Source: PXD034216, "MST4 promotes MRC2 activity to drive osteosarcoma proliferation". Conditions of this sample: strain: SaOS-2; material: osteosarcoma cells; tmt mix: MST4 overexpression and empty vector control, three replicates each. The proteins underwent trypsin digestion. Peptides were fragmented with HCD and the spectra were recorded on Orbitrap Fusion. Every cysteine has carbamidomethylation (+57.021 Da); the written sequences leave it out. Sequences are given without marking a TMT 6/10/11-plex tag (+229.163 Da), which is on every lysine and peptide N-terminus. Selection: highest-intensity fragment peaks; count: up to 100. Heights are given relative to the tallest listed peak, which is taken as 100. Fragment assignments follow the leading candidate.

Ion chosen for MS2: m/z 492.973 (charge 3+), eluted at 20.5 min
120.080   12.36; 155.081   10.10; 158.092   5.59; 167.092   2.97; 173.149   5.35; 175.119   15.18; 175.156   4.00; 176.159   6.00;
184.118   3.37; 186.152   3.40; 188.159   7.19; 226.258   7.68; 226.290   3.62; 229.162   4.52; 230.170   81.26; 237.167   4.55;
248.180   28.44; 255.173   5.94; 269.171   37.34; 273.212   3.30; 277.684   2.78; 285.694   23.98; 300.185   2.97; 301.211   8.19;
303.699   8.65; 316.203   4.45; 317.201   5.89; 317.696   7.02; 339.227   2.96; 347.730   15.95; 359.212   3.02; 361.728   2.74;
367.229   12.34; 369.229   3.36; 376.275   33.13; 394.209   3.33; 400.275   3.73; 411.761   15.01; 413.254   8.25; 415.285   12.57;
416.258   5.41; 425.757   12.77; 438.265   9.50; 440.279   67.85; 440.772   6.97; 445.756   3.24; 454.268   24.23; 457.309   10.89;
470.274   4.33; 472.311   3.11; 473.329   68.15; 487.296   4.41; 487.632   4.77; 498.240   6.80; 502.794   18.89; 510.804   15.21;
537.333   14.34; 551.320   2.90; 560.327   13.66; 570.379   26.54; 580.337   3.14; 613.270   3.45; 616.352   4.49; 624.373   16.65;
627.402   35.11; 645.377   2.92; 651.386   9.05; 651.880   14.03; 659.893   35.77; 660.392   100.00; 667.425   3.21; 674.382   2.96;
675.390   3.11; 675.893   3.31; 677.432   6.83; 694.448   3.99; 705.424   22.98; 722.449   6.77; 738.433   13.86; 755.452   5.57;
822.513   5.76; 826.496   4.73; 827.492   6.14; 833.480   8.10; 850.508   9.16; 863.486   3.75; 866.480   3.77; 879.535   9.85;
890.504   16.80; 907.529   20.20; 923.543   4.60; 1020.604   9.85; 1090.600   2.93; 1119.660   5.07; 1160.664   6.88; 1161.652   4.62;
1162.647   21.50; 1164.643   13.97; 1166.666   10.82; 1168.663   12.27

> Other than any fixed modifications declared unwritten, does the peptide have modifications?
Negative.

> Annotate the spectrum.
155.081,int(GP)
230.170,whole tag
237.167,y2 2+
269.171,b3-NH3 2+
273.212,a1
277.684,b3 2+
285.694,y3 2+
317.201,b4-H2O 2+
317.696,b4-NH3 2+
361.728,b5 2+
376.275,y1
394.209,int(PPAQ)
425.757,b6 2+
440.279,b2-NH3
445.756,b7-NH3 2+
454.268,b7 2+
457.309,b2
473.329,y2
487.296,p-NH3 3+
487.632,p-NH3 3+ isotope
502.794,b8 2+
510.804,y8 2+
537.333,b3-NH3
551.320,b9 2+
570.379,y3
580.337,y9-NH3 2+
627.402,y4
705.424,b5-NH3
722.449,b5
738.433,y5-NH3
822.513,a6
826.496,y6
833.480,b6-NH3
850.508,b6
879.535,a7
890.504,b7-NH3
907.529,b7
923.543,y7
1020.604,y8

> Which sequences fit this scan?
  ARPPAQGPPK, very strong, 99%

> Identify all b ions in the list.
b2, b3, b5, b6, b7, b8 and b9.

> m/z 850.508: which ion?
At m/z 850.508: b6, corresponding to the first 6 residues (ARPPAQ), charge 1+.